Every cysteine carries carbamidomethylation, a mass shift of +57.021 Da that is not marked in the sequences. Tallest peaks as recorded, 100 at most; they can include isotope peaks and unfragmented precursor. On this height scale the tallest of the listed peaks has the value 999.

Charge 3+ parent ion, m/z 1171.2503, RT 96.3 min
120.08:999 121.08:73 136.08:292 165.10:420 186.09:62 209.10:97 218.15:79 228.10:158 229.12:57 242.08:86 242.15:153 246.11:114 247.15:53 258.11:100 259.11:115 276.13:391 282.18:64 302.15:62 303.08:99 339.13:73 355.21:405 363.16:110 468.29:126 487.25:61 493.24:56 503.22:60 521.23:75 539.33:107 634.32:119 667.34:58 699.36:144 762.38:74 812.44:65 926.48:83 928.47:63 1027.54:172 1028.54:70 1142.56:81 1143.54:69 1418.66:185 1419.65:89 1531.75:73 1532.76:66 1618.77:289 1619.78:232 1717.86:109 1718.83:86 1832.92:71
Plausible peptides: {"FQSSAIGALQESVEAYLVSLFEDTNLCAIHAK": "very high, 99%"}
Precursor error: -1.4 ppm | Bonds covered: 18 of 31 | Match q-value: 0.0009 | Protein: Histone H3 (hhtA, P61832) | Species: Aspergillus fumigatus | Observed mass: 3510.729 Da
Ion assignments: F immonium 120.08; F immonium 13C 121.08; Y immonium 136.08; HA internal 209.10; y2 218.15; SSA-H2O internal 228.10; VE internal 229.12; LQ internal 242.15; SSA internal 246.11; QE internal 258.11; b2-NH3 259.11; b2 276.13; y3 355.21; b3 363.16; y4 468.29; a5 493.24; b5-H2O 503.22; b5 521.23; y5 539.33; b6 634.32; y6 699.36; b8 762.38; y7 812.44; y8 926.48; y9 1027.54; y9 13C 1028.54; y10 1142.56; y12 1418.66; y13 1531.75; y14 1618.77; y14 13C 1619.78; y15 1717.86

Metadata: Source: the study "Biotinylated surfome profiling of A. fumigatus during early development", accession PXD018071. The sample was prepared from Aspergillus fumigatus CEA10. Proteolysis was carried out with trypsin. MS instrument: Q Exactive HF.